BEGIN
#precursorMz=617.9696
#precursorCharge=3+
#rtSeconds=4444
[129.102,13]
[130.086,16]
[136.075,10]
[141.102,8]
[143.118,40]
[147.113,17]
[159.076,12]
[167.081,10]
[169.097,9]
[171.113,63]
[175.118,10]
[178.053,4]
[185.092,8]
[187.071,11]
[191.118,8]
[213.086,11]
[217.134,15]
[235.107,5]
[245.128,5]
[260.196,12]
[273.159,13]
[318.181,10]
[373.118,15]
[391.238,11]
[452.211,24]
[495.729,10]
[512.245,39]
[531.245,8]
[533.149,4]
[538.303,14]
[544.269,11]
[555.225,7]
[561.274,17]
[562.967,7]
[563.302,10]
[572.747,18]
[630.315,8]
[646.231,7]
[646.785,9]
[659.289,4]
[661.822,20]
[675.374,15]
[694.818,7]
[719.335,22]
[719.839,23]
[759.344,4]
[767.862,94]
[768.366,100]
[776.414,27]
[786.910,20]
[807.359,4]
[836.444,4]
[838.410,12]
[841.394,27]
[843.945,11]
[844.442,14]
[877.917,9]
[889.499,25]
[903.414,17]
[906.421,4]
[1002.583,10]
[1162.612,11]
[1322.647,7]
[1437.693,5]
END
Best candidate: VAFPDC(cam)C(cam)ILTHFMLK, high, 99%
Modified residues: carbamidomethylation on C6 and carbamidomethylation on C7
Molecular formula: C84H130N20O21S3
Calculated monoisotopic mass: 1850.8882 Da
Precursor error: -0.6 ppm
Share of listed intensity explained: 67%
Protein: Adenylosuccinate lyase (purB, P74384)
Taxon: Synechocystis sp.
Precursor neutral mass: 1850.887 Da
Order taken from the database: V1-A2
Interpreted peaks:
129.102,y1-H2O
130.086,y1-NH3
143.118,a2
147.113,y1
171.113,b2
185.092,PD-CO internal
213.086,PD internal
217.134,FP-CO internal
245.128,FP internal
260.196,y2
318.181,b3
373.118,PDC(cam) internal
391.238,y3
512.245,b5-H2O
533.149,PDC(cam)C(cam) internal
538.303,y4
646.231,PDC(cam)C(cam)I internal
661.822,y10 2+
675.374,y5
719.335,y11 2+
719.839,y11 2+ M+1
759.344,y12-NH3 2+
767.862,y12 2+
768.366,y12 2+ M+1
776.414,y6
841.394,y13 2+
889.499,y7
1002.583,y8
1162.612,y9
1322.647,y10

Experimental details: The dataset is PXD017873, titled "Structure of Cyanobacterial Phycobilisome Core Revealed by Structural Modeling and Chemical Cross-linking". The sample was prepared from Synechocystis sp. PCC 6803 substr. GT-S. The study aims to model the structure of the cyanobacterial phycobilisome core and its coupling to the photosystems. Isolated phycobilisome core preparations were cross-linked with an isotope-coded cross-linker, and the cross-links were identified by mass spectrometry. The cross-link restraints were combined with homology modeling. Sample details: treatment: BS3 chemical cross-linking. The proteins had been digested by trypsin. The mass spectrometer used for acquisition was Q Exactive HF.